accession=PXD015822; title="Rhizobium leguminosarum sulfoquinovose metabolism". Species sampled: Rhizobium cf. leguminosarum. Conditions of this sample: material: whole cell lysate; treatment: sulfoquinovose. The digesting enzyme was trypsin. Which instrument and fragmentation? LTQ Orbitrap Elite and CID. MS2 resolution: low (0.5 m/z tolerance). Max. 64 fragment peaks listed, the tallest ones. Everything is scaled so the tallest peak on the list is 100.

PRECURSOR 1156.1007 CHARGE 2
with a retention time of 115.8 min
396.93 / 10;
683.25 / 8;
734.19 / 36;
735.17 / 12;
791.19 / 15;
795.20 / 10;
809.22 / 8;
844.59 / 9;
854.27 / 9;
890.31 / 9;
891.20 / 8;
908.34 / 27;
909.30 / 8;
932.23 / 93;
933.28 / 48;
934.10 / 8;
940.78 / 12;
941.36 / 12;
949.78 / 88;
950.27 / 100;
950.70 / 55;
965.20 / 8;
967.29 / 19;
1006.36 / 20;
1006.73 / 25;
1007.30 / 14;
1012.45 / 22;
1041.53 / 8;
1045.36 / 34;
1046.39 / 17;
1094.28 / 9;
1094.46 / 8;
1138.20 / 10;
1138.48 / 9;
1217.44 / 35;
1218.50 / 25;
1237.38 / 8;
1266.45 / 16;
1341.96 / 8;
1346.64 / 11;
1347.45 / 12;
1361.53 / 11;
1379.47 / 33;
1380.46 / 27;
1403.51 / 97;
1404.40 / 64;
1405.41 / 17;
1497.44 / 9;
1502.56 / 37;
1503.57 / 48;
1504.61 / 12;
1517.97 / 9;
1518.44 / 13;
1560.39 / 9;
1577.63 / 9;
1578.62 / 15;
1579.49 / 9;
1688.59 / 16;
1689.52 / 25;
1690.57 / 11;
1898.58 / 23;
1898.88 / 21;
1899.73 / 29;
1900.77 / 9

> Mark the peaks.
734.19 (y6), 932.23 (y8), 1045.36 (y9), 1217.44 (y11), 1403.51 (y13), 1502.56 (y14), 1688.59 (y15), 1898.88 (y17), 950.27 (y17^2+), 1006.36 (y18^2+), 809.22 (b7), 908.34 (b8), 1094.28 (b10), 1266.45 (b12), 1379.47 (b13), 1577.63 (b15), 940.78 (y17-H2O^2+), 791.19 (b7-H2O), 890.31 (b8-H2O), 1361.53 (b13-H2O), 735.17 (y6 M+1), 909.30 (b8 M+1), 933.28 (y8 M+1), 1046.39 (y9 M+1), 1218.50 (y11 M+1), 1380.46 (b13 M+1), 1404.40 (y13 M+1), 1899.73 (y17 M+1)

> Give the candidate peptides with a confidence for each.
EGLLPLWVGEGDLPTPDFISR
Estimated probability: 99%

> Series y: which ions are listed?
y6, y8, y9, y11, y13, y14, y15, y17 and y18.

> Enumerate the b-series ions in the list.
b7, b8, b10, b12, b13 and b15.

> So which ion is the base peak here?
You are looking at y17^2+ at m/z 950.27, which corresponds to the last 17 residues (PLWVGEGDLPTPDFISR), charge 2+.